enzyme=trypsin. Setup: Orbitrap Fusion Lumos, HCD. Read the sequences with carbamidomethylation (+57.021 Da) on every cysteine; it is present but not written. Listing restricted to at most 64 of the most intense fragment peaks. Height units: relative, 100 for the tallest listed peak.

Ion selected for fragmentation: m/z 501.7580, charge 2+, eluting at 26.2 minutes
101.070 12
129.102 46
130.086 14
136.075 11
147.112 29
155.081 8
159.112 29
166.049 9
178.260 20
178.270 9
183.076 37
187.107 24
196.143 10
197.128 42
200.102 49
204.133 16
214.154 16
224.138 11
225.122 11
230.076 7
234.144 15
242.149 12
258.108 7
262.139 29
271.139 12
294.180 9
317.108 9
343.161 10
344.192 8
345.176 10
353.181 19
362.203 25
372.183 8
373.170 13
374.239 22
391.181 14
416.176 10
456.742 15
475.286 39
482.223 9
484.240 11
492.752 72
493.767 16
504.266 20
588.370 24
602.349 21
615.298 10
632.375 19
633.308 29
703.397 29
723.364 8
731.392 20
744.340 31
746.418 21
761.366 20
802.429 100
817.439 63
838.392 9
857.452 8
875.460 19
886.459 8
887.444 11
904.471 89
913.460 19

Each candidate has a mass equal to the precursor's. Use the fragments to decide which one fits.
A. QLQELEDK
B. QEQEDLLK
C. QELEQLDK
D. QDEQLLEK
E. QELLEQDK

A. Number of matched b and y ions: 7 for A, 2 for B, 3 for C, 1 for D and 3 for E.

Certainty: almost certain
Fragment assignments: y1 at 147.112; y2 at 262.139; y3 at 391.181; y4 at 504.266; y5 at 633.308; y6 at 761.366; b2 at 242.149; y1-H2O at 129.102; y1-NH3 at 130.086; y3-H2O at 373.170; y5-H2O at 615.298; y6-NH3 at 744.340; y6-H2O^2 at 372.183; b2-H2O at 224.138; b2-NH3 at 225.122; b3-NH3 at 353.181; b4-NH3 at 482.223; b6-H2O at 723.364; b7-H2O at 838.392; a1 at 101.070; a2 at 214.154; parent-H2O^2 at 492.752
Likely interfering peptide: VSNDIIQSK/2 at m/z 502.27, with b2 at 187.107; y2 at 234.144; y3 at 362.203; b4 at 416.176; y4 at 475.286; y5 at 588.370; y6 at 703.397; y7 at 817.439; y8 at 904.471